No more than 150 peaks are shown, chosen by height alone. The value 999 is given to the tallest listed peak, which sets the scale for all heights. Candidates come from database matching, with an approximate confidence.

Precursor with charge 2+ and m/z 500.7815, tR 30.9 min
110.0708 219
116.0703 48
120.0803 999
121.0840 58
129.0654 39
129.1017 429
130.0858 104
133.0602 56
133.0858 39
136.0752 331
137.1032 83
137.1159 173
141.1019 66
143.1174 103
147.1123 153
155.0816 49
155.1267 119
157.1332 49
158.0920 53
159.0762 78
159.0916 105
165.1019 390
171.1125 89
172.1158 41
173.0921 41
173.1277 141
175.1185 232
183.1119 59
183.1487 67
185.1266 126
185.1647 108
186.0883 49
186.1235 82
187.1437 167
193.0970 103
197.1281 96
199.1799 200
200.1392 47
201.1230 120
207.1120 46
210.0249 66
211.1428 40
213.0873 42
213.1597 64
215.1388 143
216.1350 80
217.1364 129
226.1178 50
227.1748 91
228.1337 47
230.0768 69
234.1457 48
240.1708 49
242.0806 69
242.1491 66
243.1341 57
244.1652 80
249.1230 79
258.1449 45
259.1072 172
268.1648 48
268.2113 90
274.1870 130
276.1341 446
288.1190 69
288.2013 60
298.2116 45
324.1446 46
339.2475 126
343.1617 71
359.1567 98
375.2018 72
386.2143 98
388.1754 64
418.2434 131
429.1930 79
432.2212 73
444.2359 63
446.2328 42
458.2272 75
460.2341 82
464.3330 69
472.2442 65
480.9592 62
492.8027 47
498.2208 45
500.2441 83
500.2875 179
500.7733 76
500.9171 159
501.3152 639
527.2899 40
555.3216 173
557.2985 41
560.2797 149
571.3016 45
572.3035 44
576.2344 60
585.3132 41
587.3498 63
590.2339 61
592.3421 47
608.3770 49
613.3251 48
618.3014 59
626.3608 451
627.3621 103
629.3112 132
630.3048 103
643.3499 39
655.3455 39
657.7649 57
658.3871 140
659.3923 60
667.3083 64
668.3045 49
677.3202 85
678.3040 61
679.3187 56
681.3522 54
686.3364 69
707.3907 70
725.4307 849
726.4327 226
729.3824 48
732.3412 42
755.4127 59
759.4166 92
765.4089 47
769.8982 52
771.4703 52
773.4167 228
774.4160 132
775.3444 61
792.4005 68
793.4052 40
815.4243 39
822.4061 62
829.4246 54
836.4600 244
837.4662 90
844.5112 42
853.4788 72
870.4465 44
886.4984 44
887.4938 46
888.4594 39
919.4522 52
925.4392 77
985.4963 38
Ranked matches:
* FQVATDALK(+8), 99%
PTMs: a heavy SILAC label on K9; Chemical formula: C39[13C]6H73N9[15N]2O14; Calculated mass: 999.5480 Da; Precursor error: +0.4 ppm; Intensity explained: 30%; Bonds covered: 7 of 8; Residues whose order the peaks leave open: T5-D6
Annotated peaks: imm(F) 120.0803, imm(F) isotope 121.0840, y1-H2O 137.1159, y1 155.1267, b2-NH3 259.1072, y2 268.2113, b2 276.1341, int ATD 288.1190, y3 339.2475, int ATDA 359.1567, b3 375.2018, y8-H2O(2+) 418.2434, y5 555.3216, y6 626.3608, y6 isotope 627.3621, y7 725.4307, y7 isotope 726.4327, y8-NH3 836.4600, y8-NH3 isotope 837.4662, y8 853.4788

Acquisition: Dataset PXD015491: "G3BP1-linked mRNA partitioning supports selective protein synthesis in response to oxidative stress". The sample was prepared from Homo sapiens. The sample: strain: PC-3; material: cells; extract: streptavidin pull-down of APEX-biotinylated proteins; silac mix: light empty-vector APEX control and heavy APEX-G3BP1. Digest: trypsin. Note that the data were acquired on Orbitrap Fusion Lumos with HCD fragmentation.